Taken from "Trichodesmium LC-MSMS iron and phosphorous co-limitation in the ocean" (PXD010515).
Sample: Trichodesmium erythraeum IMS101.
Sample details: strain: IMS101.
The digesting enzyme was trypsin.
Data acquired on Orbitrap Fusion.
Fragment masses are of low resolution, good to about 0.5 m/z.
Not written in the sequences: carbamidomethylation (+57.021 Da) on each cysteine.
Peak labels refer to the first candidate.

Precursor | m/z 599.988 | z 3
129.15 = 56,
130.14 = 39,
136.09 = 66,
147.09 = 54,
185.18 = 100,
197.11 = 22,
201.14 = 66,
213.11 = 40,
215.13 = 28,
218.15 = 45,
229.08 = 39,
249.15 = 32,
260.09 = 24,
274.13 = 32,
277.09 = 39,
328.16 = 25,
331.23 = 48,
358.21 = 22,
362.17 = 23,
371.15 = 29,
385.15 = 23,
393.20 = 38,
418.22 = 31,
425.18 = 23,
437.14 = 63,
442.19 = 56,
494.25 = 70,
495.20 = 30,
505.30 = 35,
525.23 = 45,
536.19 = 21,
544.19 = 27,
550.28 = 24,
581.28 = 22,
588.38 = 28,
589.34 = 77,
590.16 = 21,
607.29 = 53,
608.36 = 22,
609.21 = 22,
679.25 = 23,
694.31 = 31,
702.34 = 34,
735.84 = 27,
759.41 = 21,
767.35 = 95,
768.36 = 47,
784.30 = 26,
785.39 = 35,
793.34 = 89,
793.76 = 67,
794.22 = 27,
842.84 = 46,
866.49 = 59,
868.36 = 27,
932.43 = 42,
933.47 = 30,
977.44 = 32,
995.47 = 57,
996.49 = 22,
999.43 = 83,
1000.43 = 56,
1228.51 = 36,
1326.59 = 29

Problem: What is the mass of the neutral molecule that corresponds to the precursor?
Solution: Using (m/z − 1.00728) × 3, the mass is 1796.942 Da.

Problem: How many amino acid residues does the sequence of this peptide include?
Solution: It has 15 residues.

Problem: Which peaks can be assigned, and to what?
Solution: y1+ +K at 147.09, y2+ +A at 218.15, y3+ +L at 331.23, y4+ +Y at 494.25, y5+ +I at 607.29, y6+ +C at 767.35, y7+ +V at 866.49, y8+ +E at 995.47, y11++ +M[+15.9949]LT at 679.25, b3+ +KLE at 371.15, b4+ +A at 442.19, b6+ +M[+15.9949]L at 702.34, b8+ +TE at 932.43, y1-H2O+ at 129.15, b5+ or y5-H2O+ at 589.34, Imm-Y at 136.09, y4+ iso1 at 495.20, y5+ iso1 at 608.36, y6+ iso1 at 768.36, b8+ iso1 at 933.47, y8+ iso1 at 996.49

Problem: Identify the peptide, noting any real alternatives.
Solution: KLEAM[+15.9949]LTEVCIYLAK, probability 99%

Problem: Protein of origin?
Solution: Arginine biosynthesis bifunctional protein ArgJ (argJ, Q11AB4), residues 256 to 270.